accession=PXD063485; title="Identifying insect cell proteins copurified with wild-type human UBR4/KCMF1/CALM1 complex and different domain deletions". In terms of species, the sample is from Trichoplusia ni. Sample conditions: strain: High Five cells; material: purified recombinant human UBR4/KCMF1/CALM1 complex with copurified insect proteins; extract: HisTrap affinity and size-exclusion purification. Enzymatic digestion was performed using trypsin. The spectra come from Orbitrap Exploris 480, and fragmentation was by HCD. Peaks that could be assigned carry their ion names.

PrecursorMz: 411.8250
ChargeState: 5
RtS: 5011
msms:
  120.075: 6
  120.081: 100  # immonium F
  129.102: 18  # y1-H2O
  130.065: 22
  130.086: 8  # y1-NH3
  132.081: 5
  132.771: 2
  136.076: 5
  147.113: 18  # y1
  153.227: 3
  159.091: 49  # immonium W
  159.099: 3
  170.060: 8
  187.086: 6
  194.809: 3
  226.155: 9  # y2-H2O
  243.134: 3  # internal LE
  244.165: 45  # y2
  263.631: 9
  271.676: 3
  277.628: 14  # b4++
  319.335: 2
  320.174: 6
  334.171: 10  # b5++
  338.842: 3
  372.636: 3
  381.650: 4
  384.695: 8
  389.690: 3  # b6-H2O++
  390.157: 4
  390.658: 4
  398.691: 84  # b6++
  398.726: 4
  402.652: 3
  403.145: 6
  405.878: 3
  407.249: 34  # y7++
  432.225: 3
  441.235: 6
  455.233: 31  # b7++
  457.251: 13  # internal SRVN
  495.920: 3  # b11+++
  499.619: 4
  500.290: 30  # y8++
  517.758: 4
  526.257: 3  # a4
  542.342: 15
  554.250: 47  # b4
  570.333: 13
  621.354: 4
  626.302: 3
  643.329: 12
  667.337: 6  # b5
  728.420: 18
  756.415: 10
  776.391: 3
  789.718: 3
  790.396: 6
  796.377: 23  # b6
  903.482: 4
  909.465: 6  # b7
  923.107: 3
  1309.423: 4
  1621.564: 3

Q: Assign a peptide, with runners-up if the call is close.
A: MREHLELFWSRVNIPK
Confidence: 0.99

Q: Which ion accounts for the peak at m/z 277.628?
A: The peak at m/z 277.628 is assigned to b4++, which represents the first 4 residues (MREH), charge 2+.

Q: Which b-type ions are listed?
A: b4, b5, b6, b7 and b11.

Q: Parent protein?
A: Clathrin heavy chain (LOC113493842, A0A7E5VH70), residues 1339 to 1354.

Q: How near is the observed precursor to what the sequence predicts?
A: Since the calculated m/z is 411.8250, the error works out to +0.1 ppm.